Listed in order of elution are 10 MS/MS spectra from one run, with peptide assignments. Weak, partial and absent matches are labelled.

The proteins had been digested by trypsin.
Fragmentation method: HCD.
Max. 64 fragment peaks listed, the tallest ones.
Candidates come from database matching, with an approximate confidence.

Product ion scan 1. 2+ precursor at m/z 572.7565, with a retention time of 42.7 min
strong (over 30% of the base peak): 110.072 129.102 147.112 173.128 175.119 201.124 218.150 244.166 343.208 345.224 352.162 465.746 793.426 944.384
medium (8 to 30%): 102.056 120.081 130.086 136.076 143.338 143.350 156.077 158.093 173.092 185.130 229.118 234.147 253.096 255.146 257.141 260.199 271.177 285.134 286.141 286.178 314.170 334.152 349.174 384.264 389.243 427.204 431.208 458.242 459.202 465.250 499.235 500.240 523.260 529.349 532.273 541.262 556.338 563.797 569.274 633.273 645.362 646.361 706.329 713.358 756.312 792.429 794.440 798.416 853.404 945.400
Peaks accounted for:
ion	m/z
y1	147.112
y2	234.147
y3	349.174
y6	756.312
y8	944.384
b2	201.124
y1-H2O	129.102
y1-NH3	130.086
a2	173.128
imm(E)	102.056
imm(Y)	136.076
Possible sequences:
#1 SLSTDYEDSK 99%

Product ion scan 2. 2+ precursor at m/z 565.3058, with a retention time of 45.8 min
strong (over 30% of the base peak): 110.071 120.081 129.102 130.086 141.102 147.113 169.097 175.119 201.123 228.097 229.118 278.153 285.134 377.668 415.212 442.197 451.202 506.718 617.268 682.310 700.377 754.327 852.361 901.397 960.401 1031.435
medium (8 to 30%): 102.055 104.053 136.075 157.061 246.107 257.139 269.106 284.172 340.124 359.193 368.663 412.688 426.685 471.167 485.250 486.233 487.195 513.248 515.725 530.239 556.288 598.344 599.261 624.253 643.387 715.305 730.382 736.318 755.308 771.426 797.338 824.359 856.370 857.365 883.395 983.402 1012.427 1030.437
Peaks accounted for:
ion	m/z
y1	147.113
y2	284.172
y6	700.377
b3	246.107
b4	359.193
y1-H2O	129.102
y1-NH3	130.086
b2-H2O	157.061
b3-H2O	228.097
imm(H)	110.071
imm(F)	120.081
Possible sequences:
#1 SSALAPATFHK 80%

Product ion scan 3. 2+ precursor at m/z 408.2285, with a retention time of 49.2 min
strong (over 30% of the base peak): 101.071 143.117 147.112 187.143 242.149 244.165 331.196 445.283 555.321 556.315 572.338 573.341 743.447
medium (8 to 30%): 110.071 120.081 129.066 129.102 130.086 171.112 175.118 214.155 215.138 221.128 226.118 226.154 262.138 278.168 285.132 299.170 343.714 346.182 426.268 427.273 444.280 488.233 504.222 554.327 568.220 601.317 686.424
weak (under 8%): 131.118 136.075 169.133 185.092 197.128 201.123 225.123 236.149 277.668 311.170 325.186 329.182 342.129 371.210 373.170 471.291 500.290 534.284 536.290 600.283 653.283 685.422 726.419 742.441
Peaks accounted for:
ion	m/z
y1	147.112
y2	262.138
y4	488.233
y5	601.317
b2	215.138
y1-H2O	129.102
y1-NH3	130.086
y3-H2O	373.170
b2-H2O	197.128
a2	187.143
Possible sequences:
#1 TLIPEDK 40%
#2 TLLPEDK 20%

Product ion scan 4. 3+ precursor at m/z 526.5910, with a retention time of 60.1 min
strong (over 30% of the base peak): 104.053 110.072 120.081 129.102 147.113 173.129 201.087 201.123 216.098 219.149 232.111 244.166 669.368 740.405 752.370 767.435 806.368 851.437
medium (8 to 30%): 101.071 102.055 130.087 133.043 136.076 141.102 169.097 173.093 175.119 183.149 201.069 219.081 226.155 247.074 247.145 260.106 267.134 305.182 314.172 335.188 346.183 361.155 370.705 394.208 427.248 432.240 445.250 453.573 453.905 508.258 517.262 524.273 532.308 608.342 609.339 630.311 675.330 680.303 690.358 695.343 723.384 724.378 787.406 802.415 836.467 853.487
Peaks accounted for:
ion	m/z
y1	175.119
y6	690.358
y7	787.406
y7 2+	394.208
b6	630.311
b2-NH3	169.097
imm(E)	102.055
imm(F)	120.081
imm(C(cam))	133.043
Possible sequences:
#1 KGTDEVC[Carbamidomethyl]PPSFPSR selected as M+1 60%

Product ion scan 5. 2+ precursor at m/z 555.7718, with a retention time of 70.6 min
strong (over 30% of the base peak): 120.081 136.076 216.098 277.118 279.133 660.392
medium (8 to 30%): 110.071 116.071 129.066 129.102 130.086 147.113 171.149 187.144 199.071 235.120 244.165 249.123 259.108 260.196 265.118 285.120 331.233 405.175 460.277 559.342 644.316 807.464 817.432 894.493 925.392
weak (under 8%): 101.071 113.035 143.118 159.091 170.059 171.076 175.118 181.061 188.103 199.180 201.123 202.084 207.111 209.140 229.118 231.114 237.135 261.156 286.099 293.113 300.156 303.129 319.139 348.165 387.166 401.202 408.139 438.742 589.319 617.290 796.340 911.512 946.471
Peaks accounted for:
ion	m/z
y1	147.113
y2	260.196
y4	460.277
y5	589.319
y7	817.432
y8	946.471
b2	293.113
b3	408.139
y1-H2O	129.102
y1-NH3	130.086
a2	265.118
imm(Y)	136.076
Possible sequences:
#1 YEDIEAELK selected as M+1 95%

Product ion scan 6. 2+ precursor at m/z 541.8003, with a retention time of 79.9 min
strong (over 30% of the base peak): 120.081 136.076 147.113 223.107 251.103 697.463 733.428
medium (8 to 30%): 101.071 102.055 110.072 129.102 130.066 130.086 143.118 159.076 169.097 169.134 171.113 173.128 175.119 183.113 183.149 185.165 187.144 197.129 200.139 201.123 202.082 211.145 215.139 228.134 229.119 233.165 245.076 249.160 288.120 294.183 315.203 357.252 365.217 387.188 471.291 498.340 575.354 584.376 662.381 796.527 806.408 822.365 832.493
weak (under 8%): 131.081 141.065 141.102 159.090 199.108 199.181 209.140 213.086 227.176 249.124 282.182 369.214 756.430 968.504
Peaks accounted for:
ion	m/z
y1	147.113
y2	294.183
y3	365.217
y5	575.354
y6	662.381
y7	733.428
y8	832.493
b2	251.103
y1-H2O	129.102
y1-NH3	130.086
a2	223.107
int PIA	282.182
int ASPI	369.214
imm(F)	120.081
imm(Y)	136.076
Possible sequences:
#1 SYVASPIAFK 99%

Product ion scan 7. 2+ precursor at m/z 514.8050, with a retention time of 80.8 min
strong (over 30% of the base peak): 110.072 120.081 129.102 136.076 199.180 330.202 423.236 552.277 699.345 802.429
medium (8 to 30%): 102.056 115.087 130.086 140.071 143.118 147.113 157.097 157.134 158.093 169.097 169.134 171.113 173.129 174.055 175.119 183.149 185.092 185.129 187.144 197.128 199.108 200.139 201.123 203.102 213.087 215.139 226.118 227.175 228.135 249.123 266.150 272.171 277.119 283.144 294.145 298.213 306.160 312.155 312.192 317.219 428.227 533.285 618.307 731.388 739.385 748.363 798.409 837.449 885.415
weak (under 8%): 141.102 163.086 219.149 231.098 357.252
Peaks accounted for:
ion	m/z
y1	147.113
y3	317.219
y6	618.307
y7	731.388
y8	802.429
b2	227.175
b3	298.213
y1-H2O	129.102
y1-NH3	130.086
a2	199.180
imm(E)	102.056
Possible sequences:
#1 LIALGEDIGK 98%

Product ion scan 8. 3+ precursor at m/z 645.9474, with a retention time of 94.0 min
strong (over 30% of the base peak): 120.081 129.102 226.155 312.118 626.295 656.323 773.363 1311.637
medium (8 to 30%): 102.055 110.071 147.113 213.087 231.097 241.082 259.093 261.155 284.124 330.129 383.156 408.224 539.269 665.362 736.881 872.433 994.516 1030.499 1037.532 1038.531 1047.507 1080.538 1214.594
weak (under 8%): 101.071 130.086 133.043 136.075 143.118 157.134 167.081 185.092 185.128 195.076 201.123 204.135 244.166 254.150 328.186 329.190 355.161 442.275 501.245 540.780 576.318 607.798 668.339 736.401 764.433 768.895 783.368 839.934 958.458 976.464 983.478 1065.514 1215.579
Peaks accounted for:
ion	m/z
y1	147.113
y5	668.339
y6	783.368
y8	983.478
y9	1080.538
y9 2+	540.780
y1-H2O	129.102
y1-NH3	130.086
imm(E)	102.055
imm(F)	120.081
imm(C(cam))	133.043
imm(Y)	136.075
Possible sequences:
#1 STC[Carbamidomethyl]AC[Carbamidomethyl]FEPSLDYC[Carbamidomethyl]VVK 80%

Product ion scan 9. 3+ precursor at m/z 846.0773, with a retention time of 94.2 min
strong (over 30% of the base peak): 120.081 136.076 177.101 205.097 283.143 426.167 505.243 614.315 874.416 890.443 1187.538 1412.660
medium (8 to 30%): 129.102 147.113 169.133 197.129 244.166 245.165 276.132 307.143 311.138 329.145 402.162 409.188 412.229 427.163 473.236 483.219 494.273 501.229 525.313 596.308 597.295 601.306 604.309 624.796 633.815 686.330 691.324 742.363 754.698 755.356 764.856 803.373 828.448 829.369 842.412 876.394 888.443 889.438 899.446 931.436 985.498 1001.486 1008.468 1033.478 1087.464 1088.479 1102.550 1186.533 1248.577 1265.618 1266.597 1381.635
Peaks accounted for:
ion	m/z
y1	147.113
y3	412.229
y4	525.313
b2	205.097
b4	409.188
b14	1412.660
y1-H2O	129.102
b22-H2O 2+	1186.533
a2	177.101
imm(F)	120.081
Possible sequences:
#1 GFFGLSSNNSISSNNEQDILHQK 80%

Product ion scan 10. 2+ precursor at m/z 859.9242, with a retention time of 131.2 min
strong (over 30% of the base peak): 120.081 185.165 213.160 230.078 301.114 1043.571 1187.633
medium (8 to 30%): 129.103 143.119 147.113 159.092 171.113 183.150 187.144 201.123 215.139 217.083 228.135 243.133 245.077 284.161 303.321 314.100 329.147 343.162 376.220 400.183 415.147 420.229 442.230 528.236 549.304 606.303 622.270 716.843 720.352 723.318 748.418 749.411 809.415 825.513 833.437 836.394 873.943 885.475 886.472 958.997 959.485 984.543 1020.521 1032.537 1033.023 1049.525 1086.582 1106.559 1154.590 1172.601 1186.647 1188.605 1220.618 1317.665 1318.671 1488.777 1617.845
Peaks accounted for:
ion	m/z
y1	147.113
y3	420.229
y4	606.303
y5	720.352
y6	833.437
y8	1043.571
y9	1172.601
b2	245.077
y1-H2O	129.103
y9-H2O	1154.590
b3-H2O	314.100
b4-H2O	415.147
b5-H2O	528.236
a2	217.083
imm(W)	159.092
Possible sequences:
#1 DESTLEPLLNWC[Carbamidomethyl]LK selected as M+1 99%